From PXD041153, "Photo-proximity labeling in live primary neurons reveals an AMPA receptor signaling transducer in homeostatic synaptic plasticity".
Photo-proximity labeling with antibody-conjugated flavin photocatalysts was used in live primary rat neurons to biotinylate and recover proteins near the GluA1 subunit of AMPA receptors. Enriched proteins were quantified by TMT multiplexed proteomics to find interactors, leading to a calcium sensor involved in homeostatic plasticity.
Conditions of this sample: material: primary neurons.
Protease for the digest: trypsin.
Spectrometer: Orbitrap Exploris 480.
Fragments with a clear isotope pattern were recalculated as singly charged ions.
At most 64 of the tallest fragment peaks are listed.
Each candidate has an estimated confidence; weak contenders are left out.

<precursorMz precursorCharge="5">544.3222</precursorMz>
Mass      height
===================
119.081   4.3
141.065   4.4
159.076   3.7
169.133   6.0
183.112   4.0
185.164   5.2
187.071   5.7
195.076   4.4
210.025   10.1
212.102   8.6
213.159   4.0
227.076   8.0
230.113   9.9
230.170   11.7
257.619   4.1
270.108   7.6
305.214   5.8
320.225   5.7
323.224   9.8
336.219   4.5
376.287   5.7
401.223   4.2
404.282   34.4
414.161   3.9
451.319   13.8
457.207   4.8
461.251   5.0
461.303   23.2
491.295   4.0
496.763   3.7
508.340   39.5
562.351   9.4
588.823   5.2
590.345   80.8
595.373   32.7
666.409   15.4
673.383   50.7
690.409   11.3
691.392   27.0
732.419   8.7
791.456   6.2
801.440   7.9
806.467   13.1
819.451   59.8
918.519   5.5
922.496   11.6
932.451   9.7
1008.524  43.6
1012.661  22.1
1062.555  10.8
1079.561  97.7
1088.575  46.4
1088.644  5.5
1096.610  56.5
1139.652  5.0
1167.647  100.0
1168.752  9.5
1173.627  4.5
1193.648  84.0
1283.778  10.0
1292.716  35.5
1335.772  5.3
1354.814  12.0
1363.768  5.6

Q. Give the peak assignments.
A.
b5	1167.65
b4	1096.61
b7-H2O++	673.38
y3	1012.66
y1	451.32
y7	1354.81
y6	1283.78
y5	1168.75
intact tag	305.21
b7	1363.77
a7	1335.77
a5	1139.65
b3++	491.30

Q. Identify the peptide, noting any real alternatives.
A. (+304.21)-EK(+304.21)DDAPVADGVEK(+304.21)K(+304.21) - 99%